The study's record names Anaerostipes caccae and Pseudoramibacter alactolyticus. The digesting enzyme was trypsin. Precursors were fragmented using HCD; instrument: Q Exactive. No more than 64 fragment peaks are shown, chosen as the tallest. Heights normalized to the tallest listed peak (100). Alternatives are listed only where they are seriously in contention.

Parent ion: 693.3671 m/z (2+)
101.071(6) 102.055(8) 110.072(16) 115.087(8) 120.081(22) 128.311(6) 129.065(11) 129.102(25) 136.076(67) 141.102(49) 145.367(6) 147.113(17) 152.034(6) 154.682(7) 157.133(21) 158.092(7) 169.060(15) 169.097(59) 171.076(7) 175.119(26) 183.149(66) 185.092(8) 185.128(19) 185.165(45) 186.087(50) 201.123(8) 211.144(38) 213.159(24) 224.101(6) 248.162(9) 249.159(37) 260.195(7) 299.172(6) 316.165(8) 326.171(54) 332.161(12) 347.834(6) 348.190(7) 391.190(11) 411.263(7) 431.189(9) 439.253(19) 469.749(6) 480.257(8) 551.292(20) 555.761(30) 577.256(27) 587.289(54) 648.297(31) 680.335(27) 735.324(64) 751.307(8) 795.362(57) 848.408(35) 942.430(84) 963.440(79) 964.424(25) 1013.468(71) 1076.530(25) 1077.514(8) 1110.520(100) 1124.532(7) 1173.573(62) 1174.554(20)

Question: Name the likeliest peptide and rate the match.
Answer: VLPLDLSAGESER 99%

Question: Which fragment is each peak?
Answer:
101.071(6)[?] 102.055(8)[immonium E] 110.072(16)[?] 115.087(8)[?] 120.081(22)[?] 128.311(6)[?] 129.065(11)[?] 129.102(25)[?] 136.076(67)[?] 141.102(49)[?] 145.367(6)[?] 147.113(17)[?] 152.034(6)[?] 154.682(7)[?] 157.133(21)[?] 158.092(7)[y1-NH3] 169.060(15)[?] 169.097(59)[?] 171.076(7)[?] 175.119(26)[y1] 183.149(66)[?] 185.092(8)[?] 185.128(19)[?] 185.165(45)[a2] 186.087(50)[?] 201.123(8)[?] 211.144(38)[?] 213.159(24)[b2] 224.101(6)[?] 248.162(9)[?] 249.159(37)[?] 260.195(7)[?] 299.172(6)[?] 316.165(8)[?] 326.171(54)[int(PLD)] 332.161(12)[?] 347.834(6)[?] 348.190(7)[?] 391.190(11)[y3] 411.263(7)[?] 431.189(9)[?] 439.253(19)[int(LPLD)] 469.749(6)[?] 480.257(8)[?] 551.292(20)[?] 555.761(30)[?] 577.256(27)[y5] 587.289(54)[y11^2] 648.297(31)[y6] 680.335(27)[?] 735.324(64)[y7] 751.307(8)[?] 795.362(57)[?] 848.408(35)[y8] 942.430(84)[?] 963.440(79)[y9] 964.424(25)[?] 1013.468(71)[?] 1076.530(25)[y10] 1077.514(8)[?] 1110.520(100)[?] 1124.532(7)[?] 1173.573(62)[y11] 1174.554(20)[?]
Probably mixed in: LYPAFDEAYAAR/2 at m/z 693.84, with y4 480.257, y5 551.292, y6 680.335, y7 795.362, y8 942.430, y9 1013.468, y10 1110.520